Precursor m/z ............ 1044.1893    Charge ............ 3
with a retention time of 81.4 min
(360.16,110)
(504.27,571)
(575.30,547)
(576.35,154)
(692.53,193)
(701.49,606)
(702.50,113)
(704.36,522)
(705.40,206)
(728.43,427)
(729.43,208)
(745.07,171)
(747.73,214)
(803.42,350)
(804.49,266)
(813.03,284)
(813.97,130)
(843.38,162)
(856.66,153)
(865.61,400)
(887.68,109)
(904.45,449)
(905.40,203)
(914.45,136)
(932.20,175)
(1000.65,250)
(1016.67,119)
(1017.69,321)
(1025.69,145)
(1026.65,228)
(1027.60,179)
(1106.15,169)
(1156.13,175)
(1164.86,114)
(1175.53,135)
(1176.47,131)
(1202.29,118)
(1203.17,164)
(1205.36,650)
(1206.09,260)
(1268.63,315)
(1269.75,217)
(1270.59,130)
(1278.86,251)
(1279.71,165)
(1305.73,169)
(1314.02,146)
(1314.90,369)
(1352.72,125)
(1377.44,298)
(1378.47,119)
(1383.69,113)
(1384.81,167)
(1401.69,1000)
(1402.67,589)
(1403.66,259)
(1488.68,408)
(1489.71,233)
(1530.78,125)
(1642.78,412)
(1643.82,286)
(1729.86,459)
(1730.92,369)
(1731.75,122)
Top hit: YTLPPGVDPTQVSSSLSPEGTLTVEAPM[Dioxidation]PK
Confidence in the match: low, 40%
Lower-ranked matches: other (low, 60%)
Annotation: 360.16 b3-H2O, 504.27 y4, 575.30 y5, 576.35 y5 M+1, 701.49 y13(2+), 704.36 y6, 705.40 y6 M+1, 728.43 b7, 729.43 b7 M+1, 745.07 y14(2+), 803.42 y7, 813.03 b16-H2O(2+), 843.38 b8, 856.66 b17-H2O(2+), 865.61 b17(2+), 904.45 y8, 905.40 y8 M+1, 914.45 b18(2+), 932.20 y18(2+), 1017.69 y9, 1164.86 b23(2+), 1175.53 y11, 1202.29 y23(2+), 1205.36 b24-H2O(2+), 1268.63 b12, 1269.75 b12 M+1, 1278.86 b25(2+), 1314.02 b26(2+), 1377.44 y27(2+), 1383.69 y13-H2O, 1401.69 y13, 1402.67 y13 M+1, 1488.68 y14, 1489.71 y14 M+1, 1642.78 b16, 1643.82 b16 M+1, 1729.86 b17, 1730.92 b17 M+1

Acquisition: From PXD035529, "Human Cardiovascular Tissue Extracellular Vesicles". Conditions of this sample: organism: Homo sapiens; material: carotid artery tissue extracellular vesicles. Digestion: trypsin. Recorded with CID fragmentation (instrument: Orbitrap Fusion Lumos). Fragments were measured at unit resolution, so match them within 0.5 m/z.